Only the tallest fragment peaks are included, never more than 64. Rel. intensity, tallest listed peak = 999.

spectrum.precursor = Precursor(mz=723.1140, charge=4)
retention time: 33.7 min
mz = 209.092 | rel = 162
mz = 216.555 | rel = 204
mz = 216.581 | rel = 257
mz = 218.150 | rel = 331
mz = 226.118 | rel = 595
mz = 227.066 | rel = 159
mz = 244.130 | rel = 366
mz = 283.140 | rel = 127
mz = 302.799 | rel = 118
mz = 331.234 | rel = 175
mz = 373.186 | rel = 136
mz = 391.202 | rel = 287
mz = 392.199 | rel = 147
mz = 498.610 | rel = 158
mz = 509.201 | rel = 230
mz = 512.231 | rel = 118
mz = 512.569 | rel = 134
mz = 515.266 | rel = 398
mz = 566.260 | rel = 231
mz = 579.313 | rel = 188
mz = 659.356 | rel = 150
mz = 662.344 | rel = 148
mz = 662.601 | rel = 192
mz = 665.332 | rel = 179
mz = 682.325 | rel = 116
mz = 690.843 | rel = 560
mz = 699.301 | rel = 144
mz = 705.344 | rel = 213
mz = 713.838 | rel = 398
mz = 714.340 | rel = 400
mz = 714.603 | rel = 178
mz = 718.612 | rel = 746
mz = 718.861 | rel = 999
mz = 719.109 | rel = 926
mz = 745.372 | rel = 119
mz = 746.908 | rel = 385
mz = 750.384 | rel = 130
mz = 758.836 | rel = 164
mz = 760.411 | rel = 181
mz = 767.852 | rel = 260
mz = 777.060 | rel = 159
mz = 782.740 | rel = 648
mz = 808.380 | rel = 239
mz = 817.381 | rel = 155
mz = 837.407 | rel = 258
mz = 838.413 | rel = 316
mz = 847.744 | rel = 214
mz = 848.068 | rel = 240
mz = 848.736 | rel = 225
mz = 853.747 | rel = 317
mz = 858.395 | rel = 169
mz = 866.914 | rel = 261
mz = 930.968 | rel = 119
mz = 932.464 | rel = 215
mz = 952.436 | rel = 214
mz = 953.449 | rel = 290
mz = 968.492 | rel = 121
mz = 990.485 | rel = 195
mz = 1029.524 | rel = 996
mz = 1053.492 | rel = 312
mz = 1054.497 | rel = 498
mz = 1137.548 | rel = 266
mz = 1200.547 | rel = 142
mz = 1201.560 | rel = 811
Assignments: 218.150 -> y2 +AK; 331.234 -> y3 +I; 760.411 -> y7; 932.464 -> y9 +GD; 1029.524 -> y10 +P; 515.266 -> y10++; 579.313 -> y11++ +K; 746.908 -> y14++ +HVV; 750.384 -> y22+++; 782.740 -> y23+++ +P; 767.852 -> b15++; 512.231 -> b15+++; 817.381 -> b16++ +V; 866.914 -> b17++ +V; 930.968 -> b18++ +K; 853.747 -> b25+++; 227.066 -> b2-H2O; 808.380 -> b8-H2O; 758.836 -> b15-H2O++; 858.395 -> b17-NH3++; 718.612 -> prec-H2O++++; 718.861 -> prec-NH3++++; 512.569 -> b15+++ iso1; 719.109 -> prec-NH3++++ iso1
Candidate: EDGNKPGKEDGNGVHVVKPGDTVNDIAK (90%)
Modified residues: none; Formula: C121H197N37O45; Matched intensity: 46%; From protein: Immunoglobulin G-binding protein A (spa, P38507); Species: Staphylococcus aureus; Measured neutral mass: 2888.427 Da; Residues whose order the peaks leave open: E1-K5, G7-V14, G20-D21, T22-D25, A27-K28
Probable second peptide in the scan: DKFTDSAIAM(+15.99)NSK (2+, m/z 722.34): 244.130 -> b2; 566.260 -> y5; 837.407 -> y8; 952.436 -> y9; 1053.492 -> y10

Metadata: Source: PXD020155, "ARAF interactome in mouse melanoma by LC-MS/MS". The sample comes from Mus musculus. Conditions of this sample: strain: NRAS-mutated mouse melanoma cells; material: cultured melanoma cells; medium: HAM F-12 with 10% fetal bovine serum; extract: anti-ARAF immunoprecipitation, on-bead tryptic digest. The digest was prepared with trypsin. Fragmentation: HCD; instrument: Q Exactive HF-X.